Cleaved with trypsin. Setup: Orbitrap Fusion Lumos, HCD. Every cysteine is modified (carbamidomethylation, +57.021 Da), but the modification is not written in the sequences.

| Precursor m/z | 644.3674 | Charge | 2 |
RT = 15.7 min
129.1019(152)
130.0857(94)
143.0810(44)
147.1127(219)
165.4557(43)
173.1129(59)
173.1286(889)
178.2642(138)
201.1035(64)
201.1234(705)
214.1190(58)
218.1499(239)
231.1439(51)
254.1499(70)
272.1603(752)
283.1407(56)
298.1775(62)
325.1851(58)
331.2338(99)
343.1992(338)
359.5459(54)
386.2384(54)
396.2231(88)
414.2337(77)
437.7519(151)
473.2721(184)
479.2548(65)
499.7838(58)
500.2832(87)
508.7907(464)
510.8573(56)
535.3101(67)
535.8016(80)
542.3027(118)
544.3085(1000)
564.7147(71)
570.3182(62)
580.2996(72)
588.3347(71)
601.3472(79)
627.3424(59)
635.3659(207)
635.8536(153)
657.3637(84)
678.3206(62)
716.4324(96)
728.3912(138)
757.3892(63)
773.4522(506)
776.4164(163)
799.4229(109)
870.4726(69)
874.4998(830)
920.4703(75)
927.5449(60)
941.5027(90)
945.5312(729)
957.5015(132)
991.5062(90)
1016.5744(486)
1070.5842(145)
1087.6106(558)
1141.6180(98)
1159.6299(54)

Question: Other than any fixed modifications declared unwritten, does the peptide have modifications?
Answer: Modifications to report: none.

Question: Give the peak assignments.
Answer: [(147.1127, "y1+ +K"), (218.1499, "y2+ +A"), (331.2338, "y3+ +L"), (588.3347, "y5+ +QE"), (716.4324, "y6+ +K"), (773.4522, "y7+ +G"), (874.4998, "y8+ +T"), (437.7519, "y8++"), (945.5312, "y9+ +A"), (473.2721, "y9++"), (1016.5744, "y10+ +A"), (508.7907, "y10++"), (1087.6106, "y11+ +A"), (544.3085, "y11++"), (201.1234, "b2+ +SL"), (272.1603, "b3+ +A"), (343.1992, "b4+ +A"), (414.2337, "b5+ +A"), (957.5015, "b10+"), (479.2548, "b10++"), (1070.5842, "b11+ +L"), (1141.6180, "b12+ +A"), (129.1019, "y1-H2O+"), (130.0857, "y1-NH3+"), (499.7838, "y10-H2O++"), (254.1499, "b3-H2O+"), (325.1851, "b4-H2O+"), (396.2231, "b5-H2O+"), (173.1286, "a2+"), (386.2384, "a5+"), (635.3659, "precursor-H2O++"), (635.8536, "precursor-NH3++"), (143.0810, "internal AA"), (214.1190, "internal AAA")]

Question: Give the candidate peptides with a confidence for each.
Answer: SLAAATGKQELAK
Estimated confidence: 99%

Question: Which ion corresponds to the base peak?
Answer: At m/z 544.3085 the ion is y11++, which denotes the last 11 residues (AAATGKQELAK), charge 2+.